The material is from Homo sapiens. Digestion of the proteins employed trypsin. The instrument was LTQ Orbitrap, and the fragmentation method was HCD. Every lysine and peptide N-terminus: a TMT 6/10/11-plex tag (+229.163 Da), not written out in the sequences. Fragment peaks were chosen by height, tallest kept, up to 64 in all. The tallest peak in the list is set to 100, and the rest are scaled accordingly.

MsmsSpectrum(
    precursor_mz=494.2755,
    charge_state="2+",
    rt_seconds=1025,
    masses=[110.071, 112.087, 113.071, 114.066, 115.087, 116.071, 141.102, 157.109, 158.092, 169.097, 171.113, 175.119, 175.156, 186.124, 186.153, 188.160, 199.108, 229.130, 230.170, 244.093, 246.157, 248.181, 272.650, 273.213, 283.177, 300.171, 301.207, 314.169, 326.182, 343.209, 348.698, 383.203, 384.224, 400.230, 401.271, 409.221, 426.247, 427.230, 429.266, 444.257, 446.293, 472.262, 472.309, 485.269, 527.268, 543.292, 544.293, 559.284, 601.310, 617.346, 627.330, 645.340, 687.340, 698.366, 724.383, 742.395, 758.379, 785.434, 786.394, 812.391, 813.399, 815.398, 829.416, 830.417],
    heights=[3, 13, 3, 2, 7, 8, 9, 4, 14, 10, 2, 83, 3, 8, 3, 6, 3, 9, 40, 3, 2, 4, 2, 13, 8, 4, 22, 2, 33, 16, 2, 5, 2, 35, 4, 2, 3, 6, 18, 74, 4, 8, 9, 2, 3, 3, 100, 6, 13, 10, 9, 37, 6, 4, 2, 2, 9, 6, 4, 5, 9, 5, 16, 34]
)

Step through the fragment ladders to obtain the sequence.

Precursor m/z 494.2755, charge 2+, neutral mass 986.536 Da.

Reading the y ions from the C-terminus, with water plus a proton (19.018) as the start:
y1 175.119: +156.101 = R
y2 246.157: +71.038 = A
y3 343.209: +97.052 = P
y4 444.257: +101.048 = T
y5 559.284: +115.027 = D
y6 687.340: +128.056 = Q
Whole peptide (MH+) minus the last y ion: 300.20 = A with the terminal +229.16

b series, N-terminal end first, starting from the mass of a proton (1.007):
b1 301.207: +300.200 = A with the terminal +229.16
b2 429.266: +128.059 = Q
b3 544.293: +115.027 = D
b4 645.340: +101.047 = T
b5 742.395: +97.055 = P
The last b ion falls 227.14 short of MH+ minus water, which corresponds to tentatively A + R, or L/I + N, or Q + V, order unknown

The peptide in the match is AQDTPAR, at 986.535 Da by calculation.

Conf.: confident, 99%
Fragment assignments:
112.087 R-NH3 immonium
141.102 int(PA-CO)
157.109 y1-H2O
158.092 y1-NH3
169.097 int(PA)
171.113 int(TP-CO)
175.119 y1
199.108 int(TP)
229.130 y2-NH3
230.170 intact tag
244.093 int(QD)
246.157 y2
273.213 a1
301.207 b1
326.182 y3-NH3
343.209 y3
401.271 a2
426.247 y4-H2O
427.230 y4-NH3
429.266 b2
444.257 y4
485.269 precursor-H2O++
527.268 b3-NH3
544.293 b3
559.284 y5
617.346 a4
627.330 b4-H2O
645.340 b4
687.340 y6
724.383 b5-H2O
742.395 b5